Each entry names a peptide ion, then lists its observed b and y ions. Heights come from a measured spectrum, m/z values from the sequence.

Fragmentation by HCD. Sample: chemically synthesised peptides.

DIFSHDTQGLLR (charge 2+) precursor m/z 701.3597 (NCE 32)
175.119: 233 <y1>,
229.118: 421 <b2>,
288.203: 59 <y2>,
376.187: 132 <b3>,
401.287: 22 <y3>,
458.309: 133 <y4>,
463.219: 49 <b4>,
470.254: 784 <y8 2+>,
513.770: 593 <y9 2+>,
586.367: 142 <y5>,
587.304: 697 <y10 2+>,
600.278: 46 <b5>,
643.846: 176 <y11 2+>,
687.415: 584 <y6>,
715.305: 101 <b6>,
802.442: 999 <y7>,
816.352: 35 <b7>,
939.501: 575 <y8>,
1001.432: 46 <b9>,
1026.533: 747 <y9>,
1114.516: 37 <b10>,
1173.601: 311 <y10>,
1227.600: 26 <b11>

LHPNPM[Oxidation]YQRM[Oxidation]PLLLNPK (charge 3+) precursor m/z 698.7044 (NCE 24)
147.113: 30 <y1>,
244.166: 52 <y2>,
251.150: 434 <b2>,
358.208: 15 <y3>,
462.246: 8 <b4>,
699.326: 175 <b11 2+>,
816.934: 52 <y13 2+>,
868.952: 9 <b14 2+>,
873.955: 20 <y14 2+>,
922.482: 999 <y15 2+>,
925.974: 24 <b15 2+>,
997.456: 10 <b8>

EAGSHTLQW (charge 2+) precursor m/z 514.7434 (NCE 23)
201.087: 59 <b2>,
205.097: 999 <y1>,
258.108: 6 <b3>,
333.156: 148 <y2>,
412.698: 101 <b8 2+>,
414.704: 11 <y7 2+>,
446.240: 7 <y3>,
450.222: 10 <y8 2+>,
482.199: 19 <b5>,
583.247: 20 <b6>,
684.346: 5 <y5>,
696.331: 159 <b7>,
824.390: 732 <b8>,
828.400: 131 <y7>,
899.437: 16 <y8>

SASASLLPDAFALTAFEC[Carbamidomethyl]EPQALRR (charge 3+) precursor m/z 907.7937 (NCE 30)
159.076: 50 <b2>,
175.119: 30 <y1>,
246.108: 42 <b3>,
317.146: 12 <b4>,
404.178: 22 <b5>,
517.262: 32 <b6>,
630.346: 25 <b7>,
739.364: 9 <y12 2+>,
740.453: 22 <y6>,
795.906: 11 <y13 2+>,
831.425: 20 <y14 2+>,
904.959: 23 <y15 2+>,
940.478: 174 <y16 2+>,
997.991: 23 <y17 2+>,
1029.526: 15 <y8>,
1046.518: 999 <y18 2+>,
1103.060: 252 <y19 2+>,
1159.602: 96 <y20 2+>,
1203.118: 135 <y21 2+>,
1238.636: 27 <y22 2+>,
1282.152: 22 <y23 2+>

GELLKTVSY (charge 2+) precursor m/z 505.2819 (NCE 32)
182.081: 999 <y1>,
187.071: 816 <b2>,
269.113: 749 <y2>,
300.155: 492 <b3>,
371.229: 23 <b7 2+>,
412.250: 37 <y7 2+>,
413.239: 124 <b4>,
469.229: 57 <y4>,
541.334: 44 <b5>,
597.324: 677 <y5>,
710.408: 685 <y6>,
741.451: 91 <b7>,
823.492: 325 <y7>,
828.483: 137 <b8>

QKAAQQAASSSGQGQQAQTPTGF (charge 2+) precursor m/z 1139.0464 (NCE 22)
421.208: 999 <y4>,
522.256: 422 <y5>,
650.314: 93 <y6>,
721.352: 142 <y7>,
726.389: 59 <b7>,
797.426: 125 <b8>,
849.410: 117 <y8>,
878.422: 91 <b18 2+>,
884.458: 97 <b9>,
928.946: 495 <b19 2+>,
971.490: 59 <b10>,
1027.996: 254 <b21 2+>,
1034.490: 53 <y10>,
1056.507: 117 <b22 2+>,
1058.522: 39 <b11>,
1219.570: 97 <y12>,
1306.602: 42 <y13>,
1428.683: 43 <b15>,
1480.666: 100 <y15>,
1551.703: 46 <y16>,
1755.837: 33 <b18>,
1856.885: 55 <b19>

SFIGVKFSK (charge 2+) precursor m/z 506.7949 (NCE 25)
147.113: 64 <y1>,
234.145: 40 <y2>,
235.108: 711 <b2>,
333.203: 20 <y6 2+>,
348.192: 122 <b3>,
381.213: 78 <y3>,
389.745: 700 <y7 2+>,
405.213: 62 <b4>,
463.279: 119 <y8 2+>,
504.282: 54 <b5>,
509.308: 129 <y4>,
608.377: 79 <y5>,
632.377: 26 <b6>,
665.398: 999 <y6>,
778.482: 756 <y7>,
866.477: 56 <b8>

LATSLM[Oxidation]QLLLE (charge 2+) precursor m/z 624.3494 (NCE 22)
148.060: 519 <y1>,
185.128: 54 <b2>,
261.145: 932 <y2>,
286.176: 20 <b3>,
373.208: 15 <b4>,
374.229: 102 <y3>,
486.292: 32 <b5>,
487.313: 35 <y4>,
615.371: 82 <y5>,
633.328: 55 <b6>,
761.386: 97 <b7>,
762.407: 85 <y6>,
874.470: 458 <b8>,
987.554: 999 <b9>,
1063.570: 17 <y9>,
1100.638: 263 <b10>

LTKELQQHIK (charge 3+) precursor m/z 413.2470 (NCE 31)
147.113: 687 <y1>,
215.139: 233 <b2>,
260.197: 378 <y2>,
397.256: 311 <y3>,
448.253: 144 <y7 2+>,
472.277: 158 <b4>,
512.301: 999 <y8 2+>,
525.314: 280 <y4>,
653.373: 220 <y5>,
766.457: 374 <y6>,
895.500: 725 <y7>,
978.537: 141 <b8>

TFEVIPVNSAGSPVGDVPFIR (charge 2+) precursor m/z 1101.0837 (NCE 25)
175.119: 47 <y1>,
249.123: 121 <b2>,
288.203: 14 <y2>,
378.166: 415 <b3>,
435.271: 9 <y3>,
477.234: 999 <b4>,
532.324: 287 <y4>,
572.311: 151 <y11 2+>,
590.318: 445 <b5>,
631.393: 133 <y5>,
687.371: 29 <b6>,
708.367: 19 <y14 2+>,
746.420: 9 <y6>,
786.440: 33 <b7>,
803.441: 105 <y7>,
806.428: 556 <y16 2+>,
862.970: 114 <y17 2+>,
900.483: 20 <b8>,
912.504: 11 <y18 2+>,
987.515: 28 <b9>,
999.562: 210 <y9>,
1058.552: 24 <b10>,
1086.594: 48 <y10>,
1143.616: 129 <y11>,
1202.605: 39 <b12>,
1214.653: 80 <y12>,
1301.685: 83 <y13>,
1398.726: 24 <b14>,
1415.728: 94 <y14>,
1514.796: 25 <y15>,
1570.775: 10 <b16>,
1611.849: 959 <y16>,
1669.843: 26 <b17>,
1724.933: 52 <y17>